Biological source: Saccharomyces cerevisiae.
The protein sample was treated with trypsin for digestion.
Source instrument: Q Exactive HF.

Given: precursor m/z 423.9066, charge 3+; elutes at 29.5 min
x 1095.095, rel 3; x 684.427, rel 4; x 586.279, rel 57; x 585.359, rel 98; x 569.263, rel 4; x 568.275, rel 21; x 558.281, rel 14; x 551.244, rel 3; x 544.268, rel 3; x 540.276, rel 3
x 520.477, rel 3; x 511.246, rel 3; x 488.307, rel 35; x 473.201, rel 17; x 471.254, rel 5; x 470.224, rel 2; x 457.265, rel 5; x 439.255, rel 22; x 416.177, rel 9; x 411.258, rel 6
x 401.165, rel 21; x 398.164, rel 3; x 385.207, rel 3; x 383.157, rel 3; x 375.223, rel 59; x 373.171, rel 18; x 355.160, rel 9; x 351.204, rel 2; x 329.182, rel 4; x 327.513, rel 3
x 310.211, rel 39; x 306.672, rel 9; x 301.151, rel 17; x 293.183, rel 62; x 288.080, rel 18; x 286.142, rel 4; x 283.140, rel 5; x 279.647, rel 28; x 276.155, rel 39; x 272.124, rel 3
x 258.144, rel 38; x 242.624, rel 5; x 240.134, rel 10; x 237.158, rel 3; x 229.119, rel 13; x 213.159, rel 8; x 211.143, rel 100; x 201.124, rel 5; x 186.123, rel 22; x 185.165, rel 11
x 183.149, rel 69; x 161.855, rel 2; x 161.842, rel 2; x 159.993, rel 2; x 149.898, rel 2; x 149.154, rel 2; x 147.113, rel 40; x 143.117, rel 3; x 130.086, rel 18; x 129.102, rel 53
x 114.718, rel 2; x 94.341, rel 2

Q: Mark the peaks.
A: 129.10 -> y1-H2O; 130.09 -> y1-NH3; 147.11 -> y1; 183.15 -> int(PL-CO); 185.17 -> int(LV-CO); 186.12 -> b2; 201.12 -> int(VE-CO); 211.14 -> int(PL); 213.16 -> int(LV); 229.12 -> int(VE); 258.14 -> y2-H2O; 276.16 -> y2; 283.14 -> b3-H2O; 286.14 -> int(N[+0.9840]GL); 288.08 -> int(DN[+0.9840]G); 293.18 -> y5++; 301.15 -> b3; 310.21 -> int(LVP); 375.22 -> y3; 385.21 -> int(N[+0.9840]GLV); 398.16 -> b4-H2O; 401.17 -> int(DN[+0.9840]GL); 416.18 -> b4; 439.26 -> int(PLVE); 473.20 -> b5; 488.31 -> y4; 568.28 -> b6-H2O; 585.36 -> y5; 586.28 -> b6; 684.43 -> y6

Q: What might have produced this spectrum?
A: GKDN[+0.9840]GLVPLVEK [firm]